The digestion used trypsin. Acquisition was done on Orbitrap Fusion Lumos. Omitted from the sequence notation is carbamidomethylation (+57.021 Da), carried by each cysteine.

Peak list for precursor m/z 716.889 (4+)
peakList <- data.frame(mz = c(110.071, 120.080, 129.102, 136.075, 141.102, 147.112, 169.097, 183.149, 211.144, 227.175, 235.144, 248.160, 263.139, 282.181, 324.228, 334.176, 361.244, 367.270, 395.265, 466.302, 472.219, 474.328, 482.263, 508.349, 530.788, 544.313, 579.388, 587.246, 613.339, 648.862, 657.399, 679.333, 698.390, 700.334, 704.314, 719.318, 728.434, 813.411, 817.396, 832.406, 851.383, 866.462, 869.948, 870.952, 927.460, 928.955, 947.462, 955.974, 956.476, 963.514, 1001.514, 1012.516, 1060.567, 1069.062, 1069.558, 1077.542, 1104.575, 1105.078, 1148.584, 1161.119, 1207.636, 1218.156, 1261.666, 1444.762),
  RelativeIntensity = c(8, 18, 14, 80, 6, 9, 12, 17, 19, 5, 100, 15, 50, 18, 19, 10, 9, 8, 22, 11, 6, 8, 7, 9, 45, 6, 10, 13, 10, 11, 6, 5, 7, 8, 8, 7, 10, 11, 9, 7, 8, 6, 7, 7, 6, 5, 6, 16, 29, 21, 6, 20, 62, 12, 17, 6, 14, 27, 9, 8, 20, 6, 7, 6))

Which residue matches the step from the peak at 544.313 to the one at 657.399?
The interval measures 113.086 and matches leucine or isoleucine (L/I), residue mass 113.084.

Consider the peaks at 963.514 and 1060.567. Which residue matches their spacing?
The spacing comes out at 97.053. That corresponds to proline (P), residue mass 97.053.

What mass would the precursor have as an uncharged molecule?
Using (m/z − 1.00728) × 4, the mass is 2863.527 Da.

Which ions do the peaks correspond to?
147.112 [y1 +K] | 248.160 [y2 +T] | 361.244 [y3 +L] | 474.328 [y4 +I] | 866.462 [y7 +YND] | 963.514 [y8 +P] | 482.263 [y8++] | 1060.567 [y9 +P] | 530.788 [y9++] | 1207.636 [y10 +F] | 869.948 [y15++] | 927.460 [y16++ +D] | 955.974 [y17++ +G] | 1012.516 [y18++ +L] | 1069.062 [y19++ +L] | 1104.575 [y20++ +A] | 1161.119 [y21++ +L] | 263.139 [b2 +YV] | 334.176 [b3 +A] | 544.313 [b5 +PL] | 657.399 [b6 +L] | 728.434 [b7 +A] | 129.102 [y1-H2O] | 947.462 [y17-NH3++] | 235.144 [a2] | 141.102 [internal AP-CO] | 169.097 [internal AP] | 183.149 [internal PL-CO] | 211.144 [internal PL] | 227.175 [internal LL] | 282.181 [internal APL] | 324.228 [internal PLL] | 395.265 [internal APLL] | 472.219 [internal PPYN] | 508.349 [internal PLLAL] | 587.246 [internal PPYND] | 700.334 [internal PPYNDI] | 110.071 [immonium H] | 120.080 [immonium F] | 136.075 [immonium Y] | 956.476 [y17++ isotope] | 1069.558 [y19++ isotope] | 1105.078 [y20++ isotope]

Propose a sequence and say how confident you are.
YVAPLLALLGDGHTHVFPPYNDILTK
Reliability: 0.99

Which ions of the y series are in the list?
y1, y2, y3, y4, y7, y8, y9, y10, y15, y16, y17, y18, y19, y20 and y21.